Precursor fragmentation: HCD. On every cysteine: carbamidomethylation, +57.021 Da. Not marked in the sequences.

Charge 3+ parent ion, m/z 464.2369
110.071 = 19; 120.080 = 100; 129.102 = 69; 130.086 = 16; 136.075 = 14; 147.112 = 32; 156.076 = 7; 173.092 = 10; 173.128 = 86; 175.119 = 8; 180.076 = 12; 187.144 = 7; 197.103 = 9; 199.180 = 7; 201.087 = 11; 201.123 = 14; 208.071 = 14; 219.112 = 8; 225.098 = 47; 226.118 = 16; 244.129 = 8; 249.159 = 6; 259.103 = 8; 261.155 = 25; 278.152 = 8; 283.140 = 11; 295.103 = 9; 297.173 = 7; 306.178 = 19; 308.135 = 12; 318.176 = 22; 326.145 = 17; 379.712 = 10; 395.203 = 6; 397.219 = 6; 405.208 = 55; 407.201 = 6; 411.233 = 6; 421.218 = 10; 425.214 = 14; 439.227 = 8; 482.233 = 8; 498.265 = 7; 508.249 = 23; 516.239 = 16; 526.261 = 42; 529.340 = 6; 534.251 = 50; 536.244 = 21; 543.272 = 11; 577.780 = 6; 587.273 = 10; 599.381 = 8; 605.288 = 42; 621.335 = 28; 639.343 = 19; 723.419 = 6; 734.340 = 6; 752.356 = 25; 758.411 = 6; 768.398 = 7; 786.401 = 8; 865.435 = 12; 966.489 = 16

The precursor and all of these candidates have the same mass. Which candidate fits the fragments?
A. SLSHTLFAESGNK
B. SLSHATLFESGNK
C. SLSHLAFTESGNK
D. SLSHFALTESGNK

A, namely SLSHTLFAESGNK. b and y ion matches: 13 for A, 8 for B, 8 for C and 8 for D.

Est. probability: 99%
Assignments:
  120.080 Imm-F
  173.128 a2+
  129.102 y1-H2O+
  405.208 y4+
  534.251 y5+
  225.098 internal SH
  526.261 b5+
  605.288 y6+
  147.112 y1+
  621.335 b6-H2O+
  261.155 y2+
  752.356 y7+
  508.249 b5-H2O+
  318.176 y3+
  639.343 b6+
  110.071 Imm-H
  326.145 internal SHT
  966.489 y9+
  130.086 y1-NH3+
  516.239 y5-H2O+
  425.214 b4+
  201.123 b2+
  308.135 internal SHT-H2O
  865.435 y8+
  201.087 internal AE
  543.272 y10-H2O++
  173.092 internal AE-CO
  587.273 y6-H2O+
  197.103 internal SH-CO
  219.112 internal FA
  244.129 y2-NH3+
  259.103 internal SGN
  439.227 internal LSHT
  768.398 b7-H2O+
  498.265 a5+
  397.219 a4+
  734.340 y7-H2O+
  407.201 b4-H2O+